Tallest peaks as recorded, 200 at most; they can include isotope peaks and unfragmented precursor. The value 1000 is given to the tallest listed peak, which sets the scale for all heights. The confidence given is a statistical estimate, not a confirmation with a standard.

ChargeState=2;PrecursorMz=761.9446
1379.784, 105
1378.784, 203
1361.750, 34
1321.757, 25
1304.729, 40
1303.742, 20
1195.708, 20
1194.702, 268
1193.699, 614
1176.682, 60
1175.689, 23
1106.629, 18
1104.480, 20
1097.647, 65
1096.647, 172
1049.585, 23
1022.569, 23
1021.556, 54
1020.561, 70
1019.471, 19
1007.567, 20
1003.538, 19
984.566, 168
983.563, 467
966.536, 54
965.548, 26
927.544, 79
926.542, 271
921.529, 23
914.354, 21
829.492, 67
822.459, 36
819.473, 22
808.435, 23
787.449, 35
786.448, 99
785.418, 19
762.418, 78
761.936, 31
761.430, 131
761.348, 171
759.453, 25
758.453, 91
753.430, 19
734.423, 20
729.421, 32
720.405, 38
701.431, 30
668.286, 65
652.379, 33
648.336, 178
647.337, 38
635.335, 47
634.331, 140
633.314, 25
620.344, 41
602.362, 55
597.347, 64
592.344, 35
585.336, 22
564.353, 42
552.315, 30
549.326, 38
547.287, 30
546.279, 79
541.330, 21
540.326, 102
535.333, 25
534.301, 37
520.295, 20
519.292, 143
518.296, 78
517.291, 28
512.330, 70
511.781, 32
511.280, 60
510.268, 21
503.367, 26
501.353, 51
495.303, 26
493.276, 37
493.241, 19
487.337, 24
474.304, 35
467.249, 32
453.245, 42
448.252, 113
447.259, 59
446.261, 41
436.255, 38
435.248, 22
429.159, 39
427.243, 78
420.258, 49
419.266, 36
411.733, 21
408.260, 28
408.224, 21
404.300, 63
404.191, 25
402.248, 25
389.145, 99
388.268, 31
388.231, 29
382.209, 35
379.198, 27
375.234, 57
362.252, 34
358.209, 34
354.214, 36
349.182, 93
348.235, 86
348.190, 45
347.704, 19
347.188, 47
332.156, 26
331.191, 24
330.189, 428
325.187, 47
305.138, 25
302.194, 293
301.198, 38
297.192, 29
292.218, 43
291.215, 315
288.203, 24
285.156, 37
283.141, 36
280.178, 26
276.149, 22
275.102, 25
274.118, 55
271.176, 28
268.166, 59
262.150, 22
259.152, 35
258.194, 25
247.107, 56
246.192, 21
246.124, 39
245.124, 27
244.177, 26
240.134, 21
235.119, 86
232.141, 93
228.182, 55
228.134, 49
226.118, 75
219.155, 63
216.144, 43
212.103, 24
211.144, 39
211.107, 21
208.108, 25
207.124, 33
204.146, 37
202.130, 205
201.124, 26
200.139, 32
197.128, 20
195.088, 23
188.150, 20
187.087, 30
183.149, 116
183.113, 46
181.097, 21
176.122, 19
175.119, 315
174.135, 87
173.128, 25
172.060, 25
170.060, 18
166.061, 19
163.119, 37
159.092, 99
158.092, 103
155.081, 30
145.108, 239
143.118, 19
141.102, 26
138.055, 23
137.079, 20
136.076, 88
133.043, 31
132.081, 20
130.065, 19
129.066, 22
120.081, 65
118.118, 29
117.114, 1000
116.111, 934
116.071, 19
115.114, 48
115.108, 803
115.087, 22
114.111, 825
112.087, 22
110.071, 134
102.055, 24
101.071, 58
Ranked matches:
  (itraq4)-GQPLGPAGVQVSLR (0.99)
Modified residues: an iTRAQ 4-plex tag on the N-terminus
Chemical formula: C64[13C]3H115N20[15N]O19
Mass error: -0.2 ppm
Bonds covered: 13 of 13
Protein: BOS complex subunit NOMO1 (Nomo1, Q6GQT9)
Order taken from the database: none
Peak annotations: [(101.071, "Q immonium"), (112.087, "R-NH3 immonium"), (114.111, "reporter ion"), (115.108, "reporter ion"), (115.114, "reporter ion"), (116.111, "reporter ion"), (117.114, "reporter ion"), (118.118, "reporter ion M+1"), (129.066, "internal AG"), (145.108, "intact tag"), (155.081, "internal GP"), (158.092, "y1-NH3"), (173.128, "internal SL-CO"), (174.135, "a1"), (175.119, "y1"), (176.122, "y1 M+1"), (183.113, "internal SL-H2O"), (183.149, "internal PL-CO"), (200.139, "internal VQ-CO"), (201.124, "internal SL"), (202.130, "b1"), (211.144, "internal PL"), (226.118, "internal QP"), (228.134, "internal VQ"), (268.166, "internal PLG"), (271.176, "y2-NH3"), (283.141, "internal GPAG"), (285.156, "internal GVQ"), (288.203, "y2"), (302.194, "a2"), (325.187, "internal PAGV"), (330.189, "b2"), (331.191, "b2 M+1"), (358.209, "y3-NH3"), (375.234, "y3"), (427.243, "b3"), (436.255, "internal PLGPA"), (453.245, "internal PAGVQ"), (474.304, "y4"), (493.276, "internal PLGPAG"), (512.330, "a4"), (540.326, "b4"), (541.330, "b4 M+1"), (552.315, "internal PAGVQV"), (585.336, "y5-NH3"), (597.347, "b5"), (602.362, "y5"), (652.379, "y13-H2O++"), (701.431, "y6"), (753.430, "p-NH3++"), (758.453, "y7"), (759.453, "y7 M+1"), (822.459, "b8"), (829.492, "y8"), (921.529, "b9"), (926.542, "y9"), (927.544, "y9 M+1"), (965.548, "y10-H2O"), (966.536, "y10-NH3"), (983.563, "y10"), (984.566, "y10 M+1"), (1049.585, "b10"), (1096.647, "y11"), (1097.647, "y11 M+1"), (1175.689, "y12-H2O"), (1176.682, "y12-NH3"), (1193.699, "y12"), (1194.702, "y12 M+1"), (1195.708, "y12 M+2"), (1303.742, "y13-H2O"), (1304.729, "y13-NH3"), (1321.757, "y13")]

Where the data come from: The sample originates from Mus musculus. Recorded for this sample: material: sperm; itraq mix: Cmtm4 knockout and wild type. The digest was prepared with trypsin. Instrument = Q Exactive.